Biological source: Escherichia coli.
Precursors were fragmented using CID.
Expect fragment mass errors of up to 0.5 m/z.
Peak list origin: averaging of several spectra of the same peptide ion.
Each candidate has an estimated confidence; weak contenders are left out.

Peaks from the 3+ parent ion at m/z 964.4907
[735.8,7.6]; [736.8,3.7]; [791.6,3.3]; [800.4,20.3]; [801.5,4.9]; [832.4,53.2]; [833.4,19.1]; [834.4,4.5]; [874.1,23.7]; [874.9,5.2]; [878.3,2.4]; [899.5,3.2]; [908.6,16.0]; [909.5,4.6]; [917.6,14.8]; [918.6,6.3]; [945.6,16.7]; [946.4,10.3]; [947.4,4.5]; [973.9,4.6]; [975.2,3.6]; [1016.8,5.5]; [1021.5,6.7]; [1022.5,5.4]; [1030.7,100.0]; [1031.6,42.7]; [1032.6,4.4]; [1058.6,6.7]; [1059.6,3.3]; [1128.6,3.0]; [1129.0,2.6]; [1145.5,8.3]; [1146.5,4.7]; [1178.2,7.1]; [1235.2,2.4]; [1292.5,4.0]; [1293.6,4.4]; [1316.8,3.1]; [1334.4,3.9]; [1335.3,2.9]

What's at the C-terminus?
K, lysine.

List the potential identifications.
SHLGRPTEGEYNEEFSLLPVVNYLK
P(correct): 0.99

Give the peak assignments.
832.4 is y7 | 945.6 is y8 +L | 1058.6 is y9 +L | 1145.5 is y10 +S | 1334.4 is y23²⁺ | 878.3 is b8 | 735.8 is b13²⁺ | 800.4 is b14²⁺ +E | 874.1 is b15²⁺ +F | 917.6 is b16²⁺ +S | 973.9 is b17²⁺ +L | 1030.7 is b18²⁺ +L | 1178.2 is b21²⁺ +PVV | 1235.2 is b22²⁺ +N | 1316.8 is b23²⁺ +Y | 908.6 is b16-H2O²⁺ | 833.4 is y7 iso1 | 946.4 is y8 iso1 | 1059.6 is y9 iso1 | 1146.5 is y10 iso1

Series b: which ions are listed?
b8, b13, b14, b15, b16, b17, b18, b21, b22 and b23.

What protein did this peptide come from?
Phosphoglycerate kinase (pgk, P0A799), residues 58 to 82.

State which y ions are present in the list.
y7, y8, y9, y10 and y23.